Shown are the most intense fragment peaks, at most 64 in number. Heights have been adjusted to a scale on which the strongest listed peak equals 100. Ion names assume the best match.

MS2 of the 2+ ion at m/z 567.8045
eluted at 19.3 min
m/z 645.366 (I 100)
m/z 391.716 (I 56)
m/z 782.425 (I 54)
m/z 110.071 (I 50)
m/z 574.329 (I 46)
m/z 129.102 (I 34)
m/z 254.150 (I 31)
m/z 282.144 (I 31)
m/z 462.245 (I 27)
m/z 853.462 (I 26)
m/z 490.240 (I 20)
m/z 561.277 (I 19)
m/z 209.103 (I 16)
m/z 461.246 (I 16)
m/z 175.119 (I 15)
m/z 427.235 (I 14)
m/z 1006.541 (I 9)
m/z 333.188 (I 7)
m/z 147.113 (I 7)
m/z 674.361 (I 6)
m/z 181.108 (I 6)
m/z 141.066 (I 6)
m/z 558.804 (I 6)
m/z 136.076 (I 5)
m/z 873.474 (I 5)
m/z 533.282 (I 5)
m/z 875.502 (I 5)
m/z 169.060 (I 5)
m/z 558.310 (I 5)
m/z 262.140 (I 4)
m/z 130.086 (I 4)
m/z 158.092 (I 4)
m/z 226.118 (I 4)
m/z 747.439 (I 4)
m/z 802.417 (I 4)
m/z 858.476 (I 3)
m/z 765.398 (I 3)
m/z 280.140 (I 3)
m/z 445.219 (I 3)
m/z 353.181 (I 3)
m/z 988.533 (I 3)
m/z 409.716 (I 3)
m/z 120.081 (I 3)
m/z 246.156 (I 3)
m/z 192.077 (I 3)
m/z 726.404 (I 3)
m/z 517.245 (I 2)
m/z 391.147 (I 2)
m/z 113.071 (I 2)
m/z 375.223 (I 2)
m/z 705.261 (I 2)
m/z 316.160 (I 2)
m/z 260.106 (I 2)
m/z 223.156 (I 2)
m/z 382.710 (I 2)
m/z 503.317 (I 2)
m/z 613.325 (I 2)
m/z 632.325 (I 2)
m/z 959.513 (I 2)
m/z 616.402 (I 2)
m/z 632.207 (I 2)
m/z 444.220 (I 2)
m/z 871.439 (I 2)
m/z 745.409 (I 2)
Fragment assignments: immonium H (110.071), a(2) (141.066), y(1)-NH3 (158.092), b(2) (169.060), y(1) (175.119), AH-CO internal (181.108), AH internal (209.103), y(2) (246.156), a(3) (254.150), AHA internal (280.140), b(3) (282.144), y(3)-NH3 (316.160), y(3) (333.188), b(4) (353.181), y(7)-H2O^2 (382.710), y(7)^2 (391.716), y(8)^2 (427.235), y(4)-NH3 (444.220), y(4) (461.246), a(5) (462.245), b(5) (490.240), a(6) (533.282), b(6) (561.277), y(5) (574.329), y(6) (645.366), b(7) (674.361), y(7)-NH3 (765.398), y(7) (782.425), b(8) (802.417), y(8) (853.462), b(9)-H2O (871.439)
Best hit: N[-17.0265]ALAHALQSAR (confidence 70%) / something unlisted (confidence 30%)
Observed mass: 1133.594 Da

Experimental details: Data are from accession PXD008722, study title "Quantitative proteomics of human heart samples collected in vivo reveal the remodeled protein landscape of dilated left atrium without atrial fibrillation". Taxonomy: Homo sapiens. Sample conditions: material: right atrium biopsy; clinical group: mitral valve regurgitation; fraction: 12. Digestion of the proteins employed trypsin. Instrument: Q Exactive (fragmentation by HCD).